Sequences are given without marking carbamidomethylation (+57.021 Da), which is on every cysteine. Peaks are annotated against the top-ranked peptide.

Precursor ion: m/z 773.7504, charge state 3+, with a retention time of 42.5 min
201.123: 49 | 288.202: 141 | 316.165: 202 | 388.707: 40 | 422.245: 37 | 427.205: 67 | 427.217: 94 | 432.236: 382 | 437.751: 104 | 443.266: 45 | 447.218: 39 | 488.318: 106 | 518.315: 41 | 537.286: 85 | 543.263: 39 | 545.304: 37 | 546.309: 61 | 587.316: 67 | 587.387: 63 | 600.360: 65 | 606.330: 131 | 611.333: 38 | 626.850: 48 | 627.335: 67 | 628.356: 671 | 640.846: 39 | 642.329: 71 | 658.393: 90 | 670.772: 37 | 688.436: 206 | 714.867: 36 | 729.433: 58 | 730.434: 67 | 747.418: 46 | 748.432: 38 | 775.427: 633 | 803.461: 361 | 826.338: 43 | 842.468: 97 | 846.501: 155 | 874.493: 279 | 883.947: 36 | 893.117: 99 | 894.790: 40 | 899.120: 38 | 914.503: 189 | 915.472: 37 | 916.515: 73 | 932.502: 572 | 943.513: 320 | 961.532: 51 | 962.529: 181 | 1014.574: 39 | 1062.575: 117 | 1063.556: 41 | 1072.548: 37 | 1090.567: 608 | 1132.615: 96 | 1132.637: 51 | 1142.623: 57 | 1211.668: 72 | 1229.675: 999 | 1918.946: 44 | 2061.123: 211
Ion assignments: 201.123 [int(TV)], 288.202 [y2], 427.217 [int(EPTV)], 432.236 [b3], 437.751 [b7 2+], 443.266 [int(PVFV)], 488.318 [y4], 587.387 [y5], 600.360 [a5], 606.330 [y11-H2O 2+], 611.333 [b5-NH3], 628.356 [b5], 688.436 [y6], 714.867 [y13-NH3 2+], 775.427 [b6], 803.461 [y7], 846.501 [a7], 874.493 [b7], 914.503 [y8-H2O], 915.472 [y8-NH3], 932.502 [y8], 943.513 [b8-H2O], 961.532 [b8], 1062.575 [a9], 1072.548 [b9-H2O], 1090.567 [b9], 1132.615 [y10], 1211.668 [y11-H2O], 1229.675 [y11], 1918.946 [b17]
Proposed sequence: RFQPVFVSEPTVEDTVSILR
Match probability: 0.99
Also possible: nothing close
Precursor mass error: +1.0 ppm; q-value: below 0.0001; From protein: Chaperone protein ClpB (clpB, Q9A9T4)

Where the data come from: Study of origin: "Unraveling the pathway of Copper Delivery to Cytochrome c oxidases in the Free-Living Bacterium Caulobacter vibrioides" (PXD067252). The material is from Caulobacter vibrioides NA1000. The sample: strain: NA1000; material: whole cells. The protease used was trypsin. Which instrument? timsTOF Pro.